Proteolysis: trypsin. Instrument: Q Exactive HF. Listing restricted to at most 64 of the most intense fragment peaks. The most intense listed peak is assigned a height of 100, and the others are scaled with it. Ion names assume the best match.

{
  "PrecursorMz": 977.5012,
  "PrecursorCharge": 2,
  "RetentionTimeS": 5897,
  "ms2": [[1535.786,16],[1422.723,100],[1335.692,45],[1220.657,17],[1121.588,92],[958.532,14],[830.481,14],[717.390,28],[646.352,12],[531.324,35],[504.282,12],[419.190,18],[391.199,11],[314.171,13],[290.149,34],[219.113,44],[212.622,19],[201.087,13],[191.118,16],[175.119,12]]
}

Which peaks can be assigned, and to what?
175.119 → y1
531.324 → y4
646.352 → y5
717.390 → y6
958.532 → y8
1121.588 → y9
1220.657 → y10
1335.692 → y11
1422.723 → y12
219.113 → b2
290.149 → b3
419.190 → b4
191.118 → a2
391.199 → a4
201.087 → internal AE
314.171 → internal AEL
504.282 → internal VYQI

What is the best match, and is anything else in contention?
AFAELSDVYQIADKVER
Estimated probability: 0.99